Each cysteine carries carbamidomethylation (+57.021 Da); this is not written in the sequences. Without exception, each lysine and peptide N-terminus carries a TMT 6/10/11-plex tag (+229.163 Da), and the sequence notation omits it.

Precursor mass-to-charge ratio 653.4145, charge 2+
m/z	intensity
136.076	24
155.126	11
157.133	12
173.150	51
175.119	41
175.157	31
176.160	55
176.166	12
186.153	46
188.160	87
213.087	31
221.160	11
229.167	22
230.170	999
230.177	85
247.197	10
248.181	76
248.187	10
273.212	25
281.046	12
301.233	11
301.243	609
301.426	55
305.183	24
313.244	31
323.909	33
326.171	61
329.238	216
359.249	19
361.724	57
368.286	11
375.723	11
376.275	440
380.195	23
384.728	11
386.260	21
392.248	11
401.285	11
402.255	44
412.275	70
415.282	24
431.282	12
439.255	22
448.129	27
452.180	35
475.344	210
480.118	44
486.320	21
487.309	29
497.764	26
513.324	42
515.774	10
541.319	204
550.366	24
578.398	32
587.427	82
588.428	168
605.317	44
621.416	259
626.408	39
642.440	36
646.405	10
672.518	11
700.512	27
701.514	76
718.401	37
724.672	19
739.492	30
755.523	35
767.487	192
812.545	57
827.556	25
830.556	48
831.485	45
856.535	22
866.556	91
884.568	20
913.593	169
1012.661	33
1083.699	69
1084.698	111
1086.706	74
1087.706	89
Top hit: VM[Oxidation]ELLVK
Assignment confidence: 99%
PTMs: oxidation on M2
Matched intensity: 65%
Backbone bonds with an ion: 6 of 6
Protein match: Ankyrin-2 (Ank2, Q8C8R3)
Organism: Mus musculus
Order not fixed by the main ion series: none
What each peak is: {"y1": 376.275, "y2": 475.344, "y3": 588.428, "y4": 701.514, "y5": 830.556, "b1": 329.238, "b3": 605.317, "b4": 718.401, "b5": 831.485, "y1-17": 359.249, "y5-18": 812.545, "y6-64": 913.593, "b2-64": 412.275, "b3-64": 541.319, "b5-64": 767.487, "b6-64": 866.556, "a1": 301.243, "precursor-64^2": 621.416, "intact tag": 230.170}

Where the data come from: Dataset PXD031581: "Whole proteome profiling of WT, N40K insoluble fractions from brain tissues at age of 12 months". In terms of species, the sample is from Mus musculus. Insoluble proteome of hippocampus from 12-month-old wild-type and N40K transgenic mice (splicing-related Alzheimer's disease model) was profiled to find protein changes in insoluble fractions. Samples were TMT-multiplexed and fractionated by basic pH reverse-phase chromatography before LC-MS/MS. The protease here was trypsin. Precursors were fragmented using HCD; instrument: Q Exactive HF.